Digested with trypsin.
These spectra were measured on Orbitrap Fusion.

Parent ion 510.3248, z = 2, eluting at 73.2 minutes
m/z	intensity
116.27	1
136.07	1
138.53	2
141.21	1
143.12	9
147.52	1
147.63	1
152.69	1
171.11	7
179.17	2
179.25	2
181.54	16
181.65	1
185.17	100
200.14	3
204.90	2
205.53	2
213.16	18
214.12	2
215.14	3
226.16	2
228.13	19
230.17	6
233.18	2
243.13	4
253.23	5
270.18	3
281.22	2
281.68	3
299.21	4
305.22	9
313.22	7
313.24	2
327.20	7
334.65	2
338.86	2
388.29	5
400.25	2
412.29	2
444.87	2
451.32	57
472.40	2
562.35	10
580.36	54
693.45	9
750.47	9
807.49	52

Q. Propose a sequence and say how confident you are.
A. VIGGLEK(+304.21), 0.95

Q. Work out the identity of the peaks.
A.
m/z 185.17: a2
m/z 451.32: y1
m/z 580.36: y2
m/z 807.49: y5
m/z 228.13: int. IGG
m/z 213.16: b2
m/z 562.35: y2-H2O
m/z 750.47: y4
m/z 693.45: y3
m/z 143.12: int. IG-CO
m/z 305.22: whole tag
m/z 171.11: int. IG
m/z 327.20: b4
m/z 299.21: a4
m/z 243.13: int. LE
m/z 270.18: b3
m/z 215.14: int. LE-CO

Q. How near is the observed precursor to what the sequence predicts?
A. The calculated m/z equals 510.3246; accordingly, the error equals +0.3 ppm.

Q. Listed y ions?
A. y1, y2, y3, y4 and y5.

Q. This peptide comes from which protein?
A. Mitochondrial inner membrane m-AAA protease component AFG3L1 (Afg3l1, Q920A7), residues 544 to 550; the same sequence is also encoded elsewhere (other genes: 3).